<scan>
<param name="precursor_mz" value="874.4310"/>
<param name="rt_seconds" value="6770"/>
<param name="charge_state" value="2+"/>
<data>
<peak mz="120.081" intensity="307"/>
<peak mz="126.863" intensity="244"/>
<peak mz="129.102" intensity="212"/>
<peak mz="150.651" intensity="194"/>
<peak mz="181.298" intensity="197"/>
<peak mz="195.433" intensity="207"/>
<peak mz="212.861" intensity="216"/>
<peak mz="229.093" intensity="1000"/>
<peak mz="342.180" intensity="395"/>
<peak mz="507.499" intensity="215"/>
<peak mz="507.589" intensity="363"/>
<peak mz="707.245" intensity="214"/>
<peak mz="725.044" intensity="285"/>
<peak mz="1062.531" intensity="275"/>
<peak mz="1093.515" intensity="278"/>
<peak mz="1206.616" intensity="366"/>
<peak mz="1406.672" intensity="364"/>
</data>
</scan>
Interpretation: NNLEALEDFEKAAGAR
How sure: high, 90%
Formula: C74H118N22O27; Calculated monoisotopic mass: 1746.8537 Da; Intensity explained: 51%; Cleavages seen: 4 of 15; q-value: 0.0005; Precursor neutral mass: 1746.847 Da
Ions assigned:
m/z 229.09: b2
m/z 342.18: b3
m/z 1206.62: y11
m/z 1406.67: y13
m/z 120.08: immonium F
m/z 1093.52: y10

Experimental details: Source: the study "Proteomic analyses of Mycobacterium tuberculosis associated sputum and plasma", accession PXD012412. The study's record names Mycobacterium tuberculosis and Homo sapiens. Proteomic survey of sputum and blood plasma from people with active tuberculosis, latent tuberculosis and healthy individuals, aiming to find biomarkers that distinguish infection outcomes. Sample details: extract: FASP tryptic digest. The enzyme used for digestion was trypsin. Setup: Q Exactive, HCD.